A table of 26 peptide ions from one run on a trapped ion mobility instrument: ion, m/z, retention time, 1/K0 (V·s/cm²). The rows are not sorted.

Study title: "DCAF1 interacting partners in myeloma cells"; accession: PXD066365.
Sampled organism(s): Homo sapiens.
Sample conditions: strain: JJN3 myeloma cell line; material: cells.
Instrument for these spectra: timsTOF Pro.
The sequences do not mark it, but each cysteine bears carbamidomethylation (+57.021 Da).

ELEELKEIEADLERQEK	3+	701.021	93.2	0.940
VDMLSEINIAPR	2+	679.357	90.0	0.950
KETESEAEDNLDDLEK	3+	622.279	52.5	0.821
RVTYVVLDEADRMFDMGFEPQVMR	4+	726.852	105.3	0.950
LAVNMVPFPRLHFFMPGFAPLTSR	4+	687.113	109.6	0.926
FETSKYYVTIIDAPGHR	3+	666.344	72.3	0.918
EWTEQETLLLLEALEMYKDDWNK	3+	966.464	115.8	1.166
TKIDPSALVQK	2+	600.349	51.9	0.904
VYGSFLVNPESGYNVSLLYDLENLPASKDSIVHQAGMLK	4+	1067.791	110.4	1.141
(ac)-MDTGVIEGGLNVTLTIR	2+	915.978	119.0	1.223
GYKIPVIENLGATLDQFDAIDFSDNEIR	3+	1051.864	112.4	1.022
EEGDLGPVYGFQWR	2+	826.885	93.5	1.051
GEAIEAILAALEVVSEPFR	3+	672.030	119.1	0.990
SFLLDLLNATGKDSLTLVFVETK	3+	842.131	117.2	1.081
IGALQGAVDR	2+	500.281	45.3	0.818
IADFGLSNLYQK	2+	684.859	87.6	0.960
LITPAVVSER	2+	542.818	58.8	0.877
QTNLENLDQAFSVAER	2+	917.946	89.7	1.090
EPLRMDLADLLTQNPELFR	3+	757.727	108.8	0.896
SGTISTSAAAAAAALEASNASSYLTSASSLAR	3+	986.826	106.8	1.157
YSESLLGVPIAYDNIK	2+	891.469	97.0	1.123
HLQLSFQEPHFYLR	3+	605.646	85.4	0.899
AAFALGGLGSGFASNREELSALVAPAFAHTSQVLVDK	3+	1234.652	108.2	1.337
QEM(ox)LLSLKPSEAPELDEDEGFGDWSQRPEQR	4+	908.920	92.4	1.017
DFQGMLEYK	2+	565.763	77.5	0.845
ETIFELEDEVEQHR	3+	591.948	88.1	0.837